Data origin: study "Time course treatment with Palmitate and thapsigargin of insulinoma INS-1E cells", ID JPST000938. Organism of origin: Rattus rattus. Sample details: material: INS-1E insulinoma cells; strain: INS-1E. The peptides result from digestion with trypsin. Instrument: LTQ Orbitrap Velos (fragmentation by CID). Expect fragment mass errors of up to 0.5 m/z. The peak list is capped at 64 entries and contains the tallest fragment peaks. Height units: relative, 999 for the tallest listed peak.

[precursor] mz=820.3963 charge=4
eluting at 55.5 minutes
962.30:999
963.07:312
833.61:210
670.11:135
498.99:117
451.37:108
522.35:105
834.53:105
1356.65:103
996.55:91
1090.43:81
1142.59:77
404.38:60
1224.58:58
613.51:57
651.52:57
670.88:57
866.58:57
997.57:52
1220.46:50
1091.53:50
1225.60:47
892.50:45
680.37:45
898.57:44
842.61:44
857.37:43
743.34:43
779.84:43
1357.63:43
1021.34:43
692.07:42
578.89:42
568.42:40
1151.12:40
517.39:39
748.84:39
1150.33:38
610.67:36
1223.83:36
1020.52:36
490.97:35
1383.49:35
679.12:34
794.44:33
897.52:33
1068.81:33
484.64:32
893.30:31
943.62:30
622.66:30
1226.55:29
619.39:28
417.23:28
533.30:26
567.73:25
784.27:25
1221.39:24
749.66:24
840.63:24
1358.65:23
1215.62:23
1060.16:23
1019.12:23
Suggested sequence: [iTRAQ8plex]-VLYC[Carbamidomethyl]GVC[Carbamidomethyl]SLPTEYC[Carbamidomethyl]EYM[Oxidation]PDVAK[iTRAQ8plex]
Certainty: almost certain
Modifications: an iTRAQ 8-plex tag on the N-terminus, carbamidomethylation on C4, carbamidomethylation on C7, carbamidomethylation on C14, oxidation on M17 and an iTRAQ 8-plex tag on K22 | Error: -2.1 ppm | Share of listed intensity explained: 46% | Bond coverage: 9 of 21 | Protein: Density-regulated protein (Denr, B0BNB2) | Position in protein: 27-48 | Neutral mass: 3277.556 Da
Assignments: y13^2+ (962.30), y5 or b12-18^2+ (833.61), b6^2+ (498.99), y1 (451.37), y2 (522.35), b9 (1356.65), b6 (996.55), b1 (404.38), b6 iso1 (997.57), b3 (680.37), b9 iso1 (1357.63), b2 (517.39), b5 (897.52), y5^2+ (417.23)